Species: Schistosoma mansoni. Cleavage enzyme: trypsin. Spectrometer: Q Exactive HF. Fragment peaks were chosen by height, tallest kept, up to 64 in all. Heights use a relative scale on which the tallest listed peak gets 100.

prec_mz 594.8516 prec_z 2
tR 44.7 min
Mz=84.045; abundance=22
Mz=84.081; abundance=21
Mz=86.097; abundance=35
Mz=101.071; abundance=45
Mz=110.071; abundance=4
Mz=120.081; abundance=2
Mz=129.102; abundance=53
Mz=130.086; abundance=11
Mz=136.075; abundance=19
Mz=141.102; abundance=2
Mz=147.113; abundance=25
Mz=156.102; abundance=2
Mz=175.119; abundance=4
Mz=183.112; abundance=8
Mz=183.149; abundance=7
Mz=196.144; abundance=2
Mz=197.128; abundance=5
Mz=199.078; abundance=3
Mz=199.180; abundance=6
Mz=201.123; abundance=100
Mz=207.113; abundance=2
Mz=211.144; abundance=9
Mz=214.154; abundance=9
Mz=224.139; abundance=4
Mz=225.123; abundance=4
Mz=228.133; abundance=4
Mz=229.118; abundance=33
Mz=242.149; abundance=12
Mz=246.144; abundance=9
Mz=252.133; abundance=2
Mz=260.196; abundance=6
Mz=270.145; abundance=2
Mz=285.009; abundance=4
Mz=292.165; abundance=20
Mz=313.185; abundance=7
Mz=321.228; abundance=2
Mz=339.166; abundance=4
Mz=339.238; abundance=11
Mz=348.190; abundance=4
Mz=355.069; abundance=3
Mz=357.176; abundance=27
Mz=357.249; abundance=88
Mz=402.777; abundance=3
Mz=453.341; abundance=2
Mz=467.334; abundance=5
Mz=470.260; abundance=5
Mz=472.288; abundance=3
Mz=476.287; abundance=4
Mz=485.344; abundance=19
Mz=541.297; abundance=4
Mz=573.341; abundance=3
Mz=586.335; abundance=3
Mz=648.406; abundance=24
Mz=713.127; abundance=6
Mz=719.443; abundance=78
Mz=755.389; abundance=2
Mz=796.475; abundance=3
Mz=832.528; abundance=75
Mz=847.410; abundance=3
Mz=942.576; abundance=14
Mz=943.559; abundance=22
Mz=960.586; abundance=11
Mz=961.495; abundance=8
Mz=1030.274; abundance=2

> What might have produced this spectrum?
DLQLAYKPLK, 99%

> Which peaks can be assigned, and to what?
[(147.11, "y1"), (260.20, "y2"), (357.25, "y3"), (485.34, "y4"), (648.41, "y5"), (719.44, "y6"), (832.53, "y7"), (960.59, "y8"), (229.12, "b2"), (357.18, "b3"), (470.26, "b4"), (541.30, "b5"), (129.10, "y1-18"), (130.09, "y1-17"), (339.24, "y3-18"), (467.33, "y4-18"), (943.56, "y8-17"), (472.29, "y8-17^2"), (339.17, "b3-18"), (201.12, "a2"), (586.34, "prec-17^2"), (183.15, "internal PL-28"), (211.14, "internal PL"), (214.15, "internal LQ-28"), (242.15, "internal LQ"), (292.17, "internal YK"), (313.19, "internal QLA"), (348.19, "internal LAY"), (476.29, "internal LAYK"), (84.05, "imm. Q-17"), (84.08, "imm. K-17"), (86.10, "imm. L/I"), (101.07, "imm. Q"), (136.08, "imm. Y")]

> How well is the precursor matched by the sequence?
The error is -2.3 ppm, given a calculated m/z of 594.8530.

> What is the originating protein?
Leucine aminopeptidase 1 (D6BNU4), residues 36 to 45 (other genes whose proteins hold it: 2).

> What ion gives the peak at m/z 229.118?
The identity of the m/z 229.118 peak is b2: the first 2 residues (DL), charge 1+.